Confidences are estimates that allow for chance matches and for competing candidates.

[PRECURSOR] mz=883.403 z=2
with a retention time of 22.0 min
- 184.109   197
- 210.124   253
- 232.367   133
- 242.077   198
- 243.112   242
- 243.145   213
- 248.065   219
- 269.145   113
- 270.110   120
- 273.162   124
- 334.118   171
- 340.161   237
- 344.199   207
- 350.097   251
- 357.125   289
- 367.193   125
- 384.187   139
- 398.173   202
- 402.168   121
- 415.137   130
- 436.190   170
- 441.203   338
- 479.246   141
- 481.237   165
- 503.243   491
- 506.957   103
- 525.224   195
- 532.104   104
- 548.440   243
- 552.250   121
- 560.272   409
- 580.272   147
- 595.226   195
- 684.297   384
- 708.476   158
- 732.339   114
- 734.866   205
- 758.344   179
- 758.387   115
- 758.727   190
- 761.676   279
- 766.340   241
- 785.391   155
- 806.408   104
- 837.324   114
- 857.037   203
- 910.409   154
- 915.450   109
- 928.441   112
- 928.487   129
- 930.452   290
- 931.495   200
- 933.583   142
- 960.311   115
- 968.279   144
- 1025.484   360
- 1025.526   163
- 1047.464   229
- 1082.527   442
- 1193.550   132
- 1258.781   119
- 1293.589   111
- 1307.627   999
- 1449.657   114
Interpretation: NGETGPQGPP[Oxidation]GPTGP[Oxidation]AGDK, very low, 35%
What each peak is:
340.161,int. GPQG
384.187,int. TGPQ
402.168,b4
503.243,y5
560.272,y6
684.297,b7
910.409,y10-H2O
928.441,y10
1025.484,y11
1082.527,y12
1193.550,y13-NH3
1307.627,y14

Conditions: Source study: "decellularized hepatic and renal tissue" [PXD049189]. The sample was obtained from Mus musculus. Enzymatic digestion was performed using trypsin. Measured on impact II.